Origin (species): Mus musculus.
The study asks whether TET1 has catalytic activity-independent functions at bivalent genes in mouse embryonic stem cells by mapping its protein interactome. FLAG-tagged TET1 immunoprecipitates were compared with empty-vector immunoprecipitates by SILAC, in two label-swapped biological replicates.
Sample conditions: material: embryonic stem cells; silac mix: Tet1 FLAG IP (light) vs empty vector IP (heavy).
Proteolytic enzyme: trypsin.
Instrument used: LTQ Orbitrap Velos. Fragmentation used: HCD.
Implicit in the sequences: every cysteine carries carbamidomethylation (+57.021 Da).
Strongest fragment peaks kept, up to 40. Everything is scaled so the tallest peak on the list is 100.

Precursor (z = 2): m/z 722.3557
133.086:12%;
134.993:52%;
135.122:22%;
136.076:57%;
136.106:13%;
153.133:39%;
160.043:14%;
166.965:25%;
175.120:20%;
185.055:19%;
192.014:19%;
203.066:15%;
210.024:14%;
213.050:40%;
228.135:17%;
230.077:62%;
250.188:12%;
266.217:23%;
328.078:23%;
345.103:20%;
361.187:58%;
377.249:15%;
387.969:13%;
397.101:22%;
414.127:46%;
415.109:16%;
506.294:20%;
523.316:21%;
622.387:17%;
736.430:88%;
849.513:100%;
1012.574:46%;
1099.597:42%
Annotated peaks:
* 153.133 = y1 +K[+6.0201]
* 266.217 = y2 +I
* 523.316 = y4 +QE
* 622.387 = y5 +V
* 736.430 = y6 +N
* 849.513 = y7 +I
* 1012.574 = y8 +Y
* 1099.597 = y9 +S
* 230.077 = b2 +DN
* 345.103 = b3 +D
* 135.122 = y1-H2O
* 136.106 = y1-NH3
* 377.249 = y3-H2O
* 506.294 = y4-NH3
* 213.050 = b2-NH3
* 328.078 = b3-NH3
* 414.127 = b4-H2O
* 415.109 = b4-NH3
* 185.055 = DS-H2O internal
* 203.066 = DS internal
* 228.135 = IN internal
* 136.076 = immonium Y
Leading candidate: DNDSYINVQEIK[+6.0201]
Reliability: 99%
Modifications: a heavy SILAC label on K12; Formula: C55[13C]6H96N16O24; Calculated mass: 1442.6985 Da; Share of listed intensity explained: 74%; Bond coverage: 9 of 11; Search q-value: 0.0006; Source protein: Probable helicase senataxin (Setx, A2AKX3); Protein positions: 2286-2297; Protein's organism: Mus musculus; Order not fixed by the main ion series: D1-N2, Q9-E10